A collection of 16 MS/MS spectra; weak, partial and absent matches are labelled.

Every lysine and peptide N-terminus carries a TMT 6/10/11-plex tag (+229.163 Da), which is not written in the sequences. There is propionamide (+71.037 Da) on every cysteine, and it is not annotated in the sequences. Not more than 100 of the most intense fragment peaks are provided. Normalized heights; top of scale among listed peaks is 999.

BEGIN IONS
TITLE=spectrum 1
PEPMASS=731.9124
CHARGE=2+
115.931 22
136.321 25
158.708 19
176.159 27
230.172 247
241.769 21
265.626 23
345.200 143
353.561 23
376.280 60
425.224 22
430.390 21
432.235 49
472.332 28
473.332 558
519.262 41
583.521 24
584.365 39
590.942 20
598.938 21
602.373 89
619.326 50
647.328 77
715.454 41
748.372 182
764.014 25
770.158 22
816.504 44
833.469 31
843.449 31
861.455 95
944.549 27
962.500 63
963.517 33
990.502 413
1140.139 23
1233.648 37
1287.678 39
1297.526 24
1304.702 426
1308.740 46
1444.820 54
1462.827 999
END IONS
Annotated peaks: {"376.280": "y1", "473.332": "y2", "602.373": "y3", "715.454": "y4", "816.504": "y5", "944.549": "y6", "345.200": "b1", "432.235": "b2", "519.262": "b3", "647.328": "b4", "748.372": "b5", "861.455": "b6", "990.502": "b7", "584.365": "y3-H2O", "843.449": "b6-H2O", "619.326": "a4", "962.500": "a7", "1462.827": "prec", "230.172": "whole tag"}
Best match: DSSQTLEPK
P(correct): 0.99

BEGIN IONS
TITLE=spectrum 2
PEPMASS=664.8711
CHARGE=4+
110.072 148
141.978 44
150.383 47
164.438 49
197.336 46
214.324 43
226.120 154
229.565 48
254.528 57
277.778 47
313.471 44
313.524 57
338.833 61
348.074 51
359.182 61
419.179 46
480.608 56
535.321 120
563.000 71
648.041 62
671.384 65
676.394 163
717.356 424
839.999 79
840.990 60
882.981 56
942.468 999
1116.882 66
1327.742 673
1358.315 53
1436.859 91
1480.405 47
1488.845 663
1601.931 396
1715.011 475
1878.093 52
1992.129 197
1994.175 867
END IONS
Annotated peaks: {"717.356": "y6", "359.182": "y6(2+)", "942.468": "y8", "676.394": "b10(2+)", "1488.845": "b11", "1601.931": "b12", "1715.011": "b13", "226.120": "int(PQ)", "110.072": "imm H"}
Best match: VLVLEDRAPEHIIPQPTQTDR
P(correct): 0.90

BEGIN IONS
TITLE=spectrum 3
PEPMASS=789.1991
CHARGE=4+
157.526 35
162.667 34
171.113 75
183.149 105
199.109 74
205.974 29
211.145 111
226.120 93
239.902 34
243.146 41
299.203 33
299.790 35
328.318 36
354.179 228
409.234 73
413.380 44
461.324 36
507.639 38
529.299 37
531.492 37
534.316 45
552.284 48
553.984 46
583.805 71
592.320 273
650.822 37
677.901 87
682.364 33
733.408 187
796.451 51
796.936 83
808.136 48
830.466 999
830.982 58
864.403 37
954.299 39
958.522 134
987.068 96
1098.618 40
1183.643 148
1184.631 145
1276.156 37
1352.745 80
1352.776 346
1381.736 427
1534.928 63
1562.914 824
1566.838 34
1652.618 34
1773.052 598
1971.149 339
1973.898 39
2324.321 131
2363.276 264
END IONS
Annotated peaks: {"409.234": "y3", "733.408": "y7", "830.466": "y8", "958.522": "y9", "1183.643": "y11", "592.320": "y11(2+)", "1381.736": "y13", "1352.776": "b11", "1562.914": "b13", "1773.052": "b15", "1971.149": "b17", "2324.321": "b20", "583.805": "y11-NH3(2+)", "682.364": "y13-H2O(2+)", "1534.928": "a13", "171.113": "int(LG)", "183.149": "int(PL-CO)", "199.109": "int(PT)", "211.145": "int(PL)", "226.120": "int(PQ)", "354.179": "int(PQQ)"}
Best match: RLLEGSLGEPAPLPLPTPQQPPAGVPHR
P(correct): 0.90

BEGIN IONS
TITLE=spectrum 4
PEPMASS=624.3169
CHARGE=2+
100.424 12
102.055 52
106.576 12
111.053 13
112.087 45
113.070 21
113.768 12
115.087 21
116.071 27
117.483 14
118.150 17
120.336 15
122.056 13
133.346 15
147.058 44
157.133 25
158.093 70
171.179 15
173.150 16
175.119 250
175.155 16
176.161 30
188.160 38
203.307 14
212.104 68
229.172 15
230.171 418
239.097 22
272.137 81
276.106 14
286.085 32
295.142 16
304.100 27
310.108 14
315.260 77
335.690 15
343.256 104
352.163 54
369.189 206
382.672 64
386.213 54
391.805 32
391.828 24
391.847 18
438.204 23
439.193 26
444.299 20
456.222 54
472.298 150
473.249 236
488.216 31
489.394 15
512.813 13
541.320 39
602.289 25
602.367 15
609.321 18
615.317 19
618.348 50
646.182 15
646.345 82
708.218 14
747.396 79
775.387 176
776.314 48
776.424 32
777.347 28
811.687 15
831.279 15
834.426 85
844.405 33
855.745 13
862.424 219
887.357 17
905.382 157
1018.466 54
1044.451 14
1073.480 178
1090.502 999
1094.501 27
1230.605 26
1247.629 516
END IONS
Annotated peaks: {"175.119": "y1", "386.213": "y3", "473.249": "y4", "602.289": "y5", "905.382": "y7", "343.256": "b1", "472.298": "b2", "646.345": "b3", "775.387": "b4", "862.424": "b5", "158.093": "y1-NH3", "272.137": "y2-NH3", "369.189": "y3-NH3", "456.222": "y4-NH3", "844.405": "b5-H2O", "315.260": "a1", "444.299": "a2", "618.348": "a3", "747.396": "a4", "834.426": "a5", "615.317": "prec-H2O(2+)", "1247.629": "prec", "102.055": "imm E", "112.087": "imm R-NH3", "230.171": "whole tag"}
Best match: IECESPNR
P(correct): 0.99

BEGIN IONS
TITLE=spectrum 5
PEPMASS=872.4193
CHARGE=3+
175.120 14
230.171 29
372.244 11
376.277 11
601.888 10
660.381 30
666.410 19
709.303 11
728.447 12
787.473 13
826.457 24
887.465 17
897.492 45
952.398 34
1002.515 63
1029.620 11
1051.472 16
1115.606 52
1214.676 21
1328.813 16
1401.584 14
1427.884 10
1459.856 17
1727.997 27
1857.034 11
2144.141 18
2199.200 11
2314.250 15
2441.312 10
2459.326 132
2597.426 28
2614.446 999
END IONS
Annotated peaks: {"175.120": "y1", "709.303": "y6", "952.398": "y8", "1401.584": "y12", "660.381": "b4", "1002.515": "b7", "1115.606": "b8", "1214.676": "b9", "1051.472": "y9-CH4SO", "230.171": "whole tag"}
Best match: LTESPCALVASQYGWSGNM[Oxidation]ER
P(correct): 0.90

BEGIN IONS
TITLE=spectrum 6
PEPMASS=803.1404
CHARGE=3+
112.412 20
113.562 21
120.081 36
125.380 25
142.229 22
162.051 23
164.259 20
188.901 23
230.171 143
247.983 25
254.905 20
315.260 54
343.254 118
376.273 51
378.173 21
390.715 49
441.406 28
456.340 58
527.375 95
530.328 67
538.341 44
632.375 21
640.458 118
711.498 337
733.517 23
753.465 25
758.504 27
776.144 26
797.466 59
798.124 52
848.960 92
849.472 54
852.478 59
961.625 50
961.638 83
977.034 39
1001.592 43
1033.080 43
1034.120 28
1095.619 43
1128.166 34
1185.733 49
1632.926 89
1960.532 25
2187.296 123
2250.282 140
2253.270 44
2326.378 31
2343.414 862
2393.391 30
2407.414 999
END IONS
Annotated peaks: {"376.273": "y1", "961.625": "y4", "538.341": "y5(2+)", "848.960": "y10(2+)", "1033.080": "y14(2+)", "343.254": "b1", "456.340": "b2", "527.375": "b3", "640.458": "b4", "711.498": "b5", "1632.926": "y10-CH4SO", "315.260": "a1", "797.466": "prec-NH3(3+)", "2407.414": "prec", "120.081": "imm F", "230.171": "whole tag"}
Best match: ILALAPTFEM[Oxidation]NPMKK
P(correct): 0.99

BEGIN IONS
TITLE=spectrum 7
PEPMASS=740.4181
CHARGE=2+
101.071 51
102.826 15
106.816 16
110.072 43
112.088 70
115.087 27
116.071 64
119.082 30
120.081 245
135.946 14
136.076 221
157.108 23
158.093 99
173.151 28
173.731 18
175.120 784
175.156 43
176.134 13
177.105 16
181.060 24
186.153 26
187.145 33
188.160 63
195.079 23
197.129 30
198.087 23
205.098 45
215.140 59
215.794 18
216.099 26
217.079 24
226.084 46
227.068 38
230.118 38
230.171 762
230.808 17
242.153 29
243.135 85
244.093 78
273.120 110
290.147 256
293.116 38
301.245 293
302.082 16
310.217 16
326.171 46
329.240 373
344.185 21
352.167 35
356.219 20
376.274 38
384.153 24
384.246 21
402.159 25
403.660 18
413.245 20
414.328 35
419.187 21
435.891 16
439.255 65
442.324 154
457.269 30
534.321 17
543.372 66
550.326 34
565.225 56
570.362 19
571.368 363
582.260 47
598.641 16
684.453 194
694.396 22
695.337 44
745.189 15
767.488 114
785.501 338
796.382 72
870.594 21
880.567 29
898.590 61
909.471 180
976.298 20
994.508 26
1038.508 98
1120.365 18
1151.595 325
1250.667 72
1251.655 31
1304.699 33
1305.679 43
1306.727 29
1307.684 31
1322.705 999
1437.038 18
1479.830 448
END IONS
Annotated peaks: {"175.120": "y1", "290.147": "y2", "419.187": "y3", "582.260": "y4", "695.337": "y5", "796.382": "y6", "909.471": "y7", "1038.508": "y8", "1151.595": "y9", "329.240": "b1", "442.324": "b2", "571.368": "b3", "684.453": "b4", "785.501": "b5", "898.590": "b6", "157.108": "y1-H2O", "158.093": "y1-NH3", "273.120": "y2-NH3", "402.159": "y3-NH3", "565.225": "y4-NH3", "767.488": "b5-H2O", "880.567": "b6-H2O", "301.245": "a1", "414.328": "a2", "543.372": "a3", "870.594": "a6", "1479.830": "prec", "187.145": "int(IT-CO)", "197.129": "int(IT-H2O)", "215.140": "int(IT)", "243.135": "int(IE)", "293.116": "int(YE)", "326.171": "int(EIT-H2O)", "344.185": "int(EIT)", "356.219": "int(IEI)", "457.269": "int(IEIT)", "112.088": "imm R-NH3", "136.076": "imm Y", "230.171": "whole tag"}
Best match: VIEITIYEDR
P(correct): 0.99

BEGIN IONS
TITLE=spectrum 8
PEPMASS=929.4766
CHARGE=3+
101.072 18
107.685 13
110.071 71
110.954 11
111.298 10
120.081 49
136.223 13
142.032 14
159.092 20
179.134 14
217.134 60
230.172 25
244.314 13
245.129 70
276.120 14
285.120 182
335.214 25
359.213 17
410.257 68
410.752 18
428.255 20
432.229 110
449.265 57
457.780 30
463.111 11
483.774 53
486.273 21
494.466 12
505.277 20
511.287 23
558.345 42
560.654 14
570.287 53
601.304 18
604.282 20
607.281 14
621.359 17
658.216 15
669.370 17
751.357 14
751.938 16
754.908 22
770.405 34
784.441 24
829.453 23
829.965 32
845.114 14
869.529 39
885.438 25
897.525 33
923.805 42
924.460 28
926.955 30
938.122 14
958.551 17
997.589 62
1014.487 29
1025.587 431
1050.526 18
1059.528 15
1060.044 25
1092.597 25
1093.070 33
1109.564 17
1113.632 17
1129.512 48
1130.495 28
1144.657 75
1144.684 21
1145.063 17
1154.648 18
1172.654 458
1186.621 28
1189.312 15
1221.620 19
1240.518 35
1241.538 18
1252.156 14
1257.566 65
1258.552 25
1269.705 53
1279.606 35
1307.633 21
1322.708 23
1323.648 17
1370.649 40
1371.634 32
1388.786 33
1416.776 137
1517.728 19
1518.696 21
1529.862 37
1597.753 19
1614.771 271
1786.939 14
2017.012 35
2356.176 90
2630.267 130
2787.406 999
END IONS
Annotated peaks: {"410.257": "y4(2+)", "511.287": "y6(2+)", "1221.620": "y8", "1322.708": "y9", "926.955": "y14(2+)", "2356.176": "y19", "923.805": "prec-NH3(3+)", "120.081": "imm F", "159.092": "imm W", "230.172": "whole tag"}
Best match: SNGDFLASSGLWTAESDTWKR
P(correct): 0.90

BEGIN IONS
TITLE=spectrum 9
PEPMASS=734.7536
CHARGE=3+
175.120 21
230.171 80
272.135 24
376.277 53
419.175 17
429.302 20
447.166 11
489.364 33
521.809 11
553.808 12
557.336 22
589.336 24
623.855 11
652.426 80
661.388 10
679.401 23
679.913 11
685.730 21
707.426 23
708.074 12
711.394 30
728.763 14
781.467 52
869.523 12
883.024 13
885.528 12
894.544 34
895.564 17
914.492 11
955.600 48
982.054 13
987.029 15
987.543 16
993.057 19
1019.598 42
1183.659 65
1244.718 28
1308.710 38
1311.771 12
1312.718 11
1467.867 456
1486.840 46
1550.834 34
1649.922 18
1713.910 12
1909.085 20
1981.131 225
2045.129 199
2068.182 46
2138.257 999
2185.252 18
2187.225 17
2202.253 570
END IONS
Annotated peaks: {"376.277": "y1", "489.364": "y2", "652.426": "y3", "781.467": "y4", "894.544": "y5", "1183.659": "y8", "1019.598": "b5", "589.336": "b7(2+)", "1308.710": "b8", "711.394": "b9(2+)", "1550.834": "b10", "1713.910": "b11", "955.600": "b5-CH4SO", "1486.840": "b10-CH4SO", "728.763": "prec-H2O(3+)", "2202.253": "prec", "230.171": "whole tag"}
Best match: GM[Oxidation]LKDSAMLEYLK
P(correct): 0.90

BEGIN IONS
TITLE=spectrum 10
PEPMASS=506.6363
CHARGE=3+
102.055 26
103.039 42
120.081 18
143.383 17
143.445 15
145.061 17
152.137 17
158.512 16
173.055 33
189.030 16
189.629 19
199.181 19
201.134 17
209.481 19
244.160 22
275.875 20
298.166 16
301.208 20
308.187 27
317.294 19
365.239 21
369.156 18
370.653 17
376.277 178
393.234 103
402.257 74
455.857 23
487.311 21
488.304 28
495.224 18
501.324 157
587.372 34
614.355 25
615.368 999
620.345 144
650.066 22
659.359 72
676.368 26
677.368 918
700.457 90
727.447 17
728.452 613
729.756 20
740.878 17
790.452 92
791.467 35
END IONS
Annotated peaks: {"376.277": "y1", "620.345": "y3", "677.368": "y4", "790.452": "y5", "301.208": "b1", "402.257": "b2", "501.324": "b3", "615.368": "b4", "728.452": "b5", "487.311": "y2-H2O", "244.160": "y2-H2O(2+)", "659.359": "y4-H2O", "587.372": "a4", "700.457": "a5", "145.061": "int(GD-CO)", "173.055": "int(GD)", "102.055": "imm E"}
Best match: ATVNLLGDEK
P(correct): 0.99

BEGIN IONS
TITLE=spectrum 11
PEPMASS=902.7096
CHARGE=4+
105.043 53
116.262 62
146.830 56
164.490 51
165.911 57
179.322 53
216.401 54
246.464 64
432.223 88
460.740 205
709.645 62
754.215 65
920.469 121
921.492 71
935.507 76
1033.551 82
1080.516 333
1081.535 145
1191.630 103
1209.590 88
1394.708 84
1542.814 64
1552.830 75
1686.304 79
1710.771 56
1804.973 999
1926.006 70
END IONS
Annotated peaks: {"1080.516": "y9", "920.469": "b7", "1033.551": "b8", "1191.630": "b10"}
Best match: EAAYQAGLASPENSEQLIIALEPEAASIYCR
P(correct): 0.60

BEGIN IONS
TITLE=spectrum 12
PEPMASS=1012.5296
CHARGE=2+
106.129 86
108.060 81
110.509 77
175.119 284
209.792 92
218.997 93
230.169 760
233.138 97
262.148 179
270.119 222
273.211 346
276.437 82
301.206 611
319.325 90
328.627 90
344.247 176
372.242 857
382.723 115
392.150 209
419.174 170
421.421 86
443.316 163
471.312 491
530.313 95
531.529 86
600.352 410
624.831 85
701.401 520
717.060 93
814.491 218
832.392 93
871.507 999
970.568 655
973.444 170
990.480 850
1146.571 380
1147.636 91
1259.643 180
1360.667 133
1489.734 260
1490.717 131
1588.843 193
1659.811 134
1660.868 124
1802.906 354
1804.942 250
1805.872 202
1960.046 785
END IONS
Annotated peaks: {"175.119": "y1", "262.148": "y2", "301.206": "b1", "372.242": "b2", "471.312": "b3", "600.352": "b4", "701.401": "b5", "814.491": "b6", "871.507": "b7", "970.568": "b8", "990.480": "y9-CH4SO", "1146.571": "y11-CH4SO", "1259.643": "y12-CH4SO", "1489.734": "y14-CH4SO", "273.211": "a1", "344.247": "a2", "443.316": "a3", "419.174": "int(PCF)", "230.169": "whole tag"}
Best match: AAVETLGVPCFLGGM[Oxidation]SR
P(correct): 0.99

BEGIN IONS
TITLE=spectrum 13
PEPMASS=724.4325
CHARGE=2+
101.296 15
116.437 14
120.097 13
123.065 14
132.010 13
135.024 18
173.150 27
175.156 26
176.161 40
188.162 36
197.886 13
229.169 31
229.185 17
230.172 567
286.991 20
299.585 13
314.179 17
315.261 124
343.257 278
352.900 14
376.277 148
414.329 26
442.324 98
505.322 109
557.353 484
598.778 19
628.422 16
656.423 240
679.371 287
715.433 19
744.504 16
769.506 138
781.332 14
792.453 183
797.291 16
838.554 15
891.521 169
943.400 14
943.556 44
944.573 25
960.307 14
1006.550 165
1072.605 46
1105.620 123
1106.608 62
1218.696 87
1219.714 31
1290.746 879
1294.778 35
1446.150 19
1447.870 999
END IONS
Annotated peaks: {"376.277": "y1", "505.322": "y2", "679.371": "y3", "792.453": "y4", "891.521": "y5", "1006.550": "y6", "1105.620": "y7", "343.257": "b1", "442.324": "b2", "557.353": "b3", "656.423": "b4", "769.506": "b5", "943.556": "b6", "1072.605": "b7", "315.261": "a1", "414.329": "a2", "715.433": "prec-H2O(2+)", "1447.870": "prec", "230.172": "whole tag"}
Best match: LVDVICEK
P(correct): 0.99

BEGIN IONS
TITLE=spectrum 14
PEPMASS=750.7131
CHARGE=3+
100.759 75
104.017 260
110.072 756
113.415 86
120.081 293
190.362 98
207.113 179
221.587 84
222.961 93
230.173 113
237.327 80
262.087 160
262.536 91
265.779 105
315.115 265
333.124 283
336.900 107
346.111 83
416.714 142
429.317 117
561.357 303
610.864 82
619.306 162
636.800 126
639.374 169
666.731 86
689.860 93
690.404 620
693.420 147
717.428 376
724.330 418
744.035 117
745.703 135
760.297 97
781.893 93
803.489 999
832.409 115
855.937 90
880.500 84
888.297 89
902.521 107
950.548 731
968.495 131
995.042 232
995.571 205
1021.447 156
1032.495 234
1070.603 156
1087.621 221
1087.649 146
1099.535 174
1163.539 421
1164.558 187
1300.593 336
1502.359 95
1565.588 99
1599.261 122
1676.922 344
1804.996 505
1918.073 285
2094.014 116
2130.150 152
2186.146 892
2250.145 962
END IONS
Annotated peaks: {"561.357": "y3", "690.404": "y4", "803.489": "y5", "950.548": "y6", "1087.621": "y7", "832.409": "b6", "1032.495": "b8", "1163.539": "b9", "1300.593": "b10", "724.330": "b11(2+)", "1070.603": "y7-NH3", "639.374": "b5-CH4SO", "968.495": "b8-CH4SO", "1099.535": "b9-CH4SO", "2250.145": "prec", "110.072": "imm H", "120.081": "imm F", "230.173": "whole tag"}
Best match: GM[Oxidation]TPAEAEMHFLENAK
P(correct): 0.90

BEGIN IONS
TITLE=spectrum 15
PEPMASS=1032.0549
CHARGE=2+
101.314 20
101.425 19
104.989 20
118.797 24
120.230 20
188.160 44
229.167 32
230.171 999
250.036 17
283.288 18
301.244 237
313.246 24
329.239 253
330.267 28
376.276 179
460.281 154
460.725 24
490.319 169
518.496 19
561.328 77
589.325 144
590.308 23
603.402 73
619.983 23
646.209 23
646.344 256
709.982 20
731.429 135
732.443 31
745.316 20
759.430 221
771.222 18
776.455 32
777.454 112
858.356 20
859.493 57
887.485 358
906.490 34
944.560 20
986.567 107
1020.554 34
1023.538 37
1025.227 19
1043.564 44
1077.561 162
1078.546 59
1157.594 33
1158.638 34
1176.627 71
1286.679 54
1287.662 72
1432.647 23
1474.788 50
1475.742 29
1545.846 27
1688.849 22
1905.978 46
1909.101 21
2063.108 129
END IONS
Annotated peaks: {"376.276": "y1", "490.319": "y2", "603.402": "y3", "777.454": "y4", "906.490": "y5", "1020.554": "y6", "1077.561": "y7", "1176.627": "y8", "1474.788": "y11", "329.239": "b1", "460.281": "b2", "589.325": "b3", "646.344": "b4", "759.430": "b5", "887.485": "b6", "986.567": "b7", "1043.564": "b8", "1286.679": "b10", "1287.662": "y9-NH3", "301.244": "a1", "561.328": "a3", "731.429": "a5", "859.493": "a6", "1023.538": "prec-NH3(2+)", "2063.108": "prec", "230.171": "whole tag"}
Best match: VMEGLQVGNECLNK
P(correct): 0.99

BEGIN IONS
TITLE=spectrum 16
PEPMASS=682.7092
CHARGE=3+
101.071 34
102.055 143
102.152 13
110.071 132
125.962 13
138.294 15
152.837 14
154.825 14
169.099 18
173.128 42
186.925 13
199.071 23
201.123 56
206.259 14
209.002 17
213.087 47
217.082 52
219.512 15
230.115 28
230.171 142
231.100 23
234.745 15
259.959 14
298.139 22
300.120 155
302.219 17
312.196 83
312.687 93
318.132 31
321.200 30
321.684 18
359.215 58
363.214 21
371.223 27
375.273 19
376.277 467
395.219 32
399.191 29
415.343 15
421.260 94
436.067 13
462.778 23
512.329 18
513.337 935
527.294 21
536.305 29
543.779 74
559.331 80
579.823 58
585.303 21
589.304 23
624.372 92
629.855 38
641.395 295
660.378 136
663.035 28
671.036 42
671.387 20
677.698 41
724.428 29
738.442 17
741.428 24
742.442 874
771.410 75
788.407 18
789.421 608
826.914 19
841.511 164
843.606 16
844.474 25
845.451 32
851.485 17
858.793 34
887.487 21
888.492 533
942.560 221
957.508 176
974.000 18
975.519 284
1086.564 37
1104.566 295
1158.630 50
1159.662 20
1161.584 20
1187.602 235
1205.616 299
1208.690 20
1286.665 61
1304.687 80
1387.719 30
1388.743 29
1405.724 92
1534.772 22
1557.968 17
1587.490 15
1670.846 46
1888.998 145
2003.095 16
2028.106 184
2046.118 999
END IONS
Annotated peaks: {"376.277": "y1", "513.337": "y2", "641.395": "y3", "321.200": "y3(2+)", "742.442": "y4", "841.511": "y5", "421.260": "y5(2+)", "942.560": "y6", "536.305": "y7(2+)", "1158.630": "y8", "579.823": "y8(2+)", "359.215": "b1", "559.331": "b3", "660.378": "b4", "789.421": "b5", "888.492": "b6", "975.519": "b7", "1104.566": "b8", "1205.616": "b9", "1304.687": "b10", "1405.724": "b11", "1670.846": "b13", "624.372": "y3-NH3", "312.687": "y3-NH3(2+)", "724.428": "y4-H2O", "363.214": "y4-NH3(2+)", "462.778": "y6-H2O(2+)", "527.294": "y7-H2O(2+)", "771.410": "b5-H2O", "957.508": "b7-H2O", "1086.564": "b8-H2O", "1187.602": "b9-H2O", "1286.665": "b10-H2O", "1387.719": "b11-H2O", "2046.118": "prec", "173.128": "int(SL-CO)", "199.071": "int(SE-H2O)", "201.123": "int(SL)", "213.087": "int(TE-H2O)", "217.082": "int(SE)", "230.115": "int(TQ)", "231.100": "int(TE)", "300.120": "int(SET-H2O)", "318.132": "int(SET)", "101.071": "imm Q", "102.055": "imm E", "110.071": "imm H", "230.171": "whole tag"}
Best match: ESLTEVSETVTQHK
P(correct): 0.99

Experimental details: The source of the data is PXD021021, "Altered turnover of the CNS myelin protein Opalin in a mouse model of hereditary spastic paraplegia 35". Material from Mus musculus was analysed. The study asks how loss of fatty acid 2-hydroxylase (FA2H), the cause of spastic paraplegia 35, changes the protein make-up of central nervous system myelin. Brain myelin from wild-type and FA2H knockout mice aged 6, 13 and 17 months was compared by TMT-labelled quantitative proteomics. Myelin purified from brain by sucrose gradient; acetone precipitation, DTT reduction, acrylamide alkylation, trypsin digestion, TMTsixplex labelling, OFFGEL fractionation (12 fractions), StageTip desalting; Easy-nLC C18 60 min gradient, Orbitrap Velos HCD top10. Cleavage enzyme: trypsin. Tandem mass spectra were obtained on LTQ Orbitrap Velos. The software merged each recognised isotope cluster into one peak at charge 1.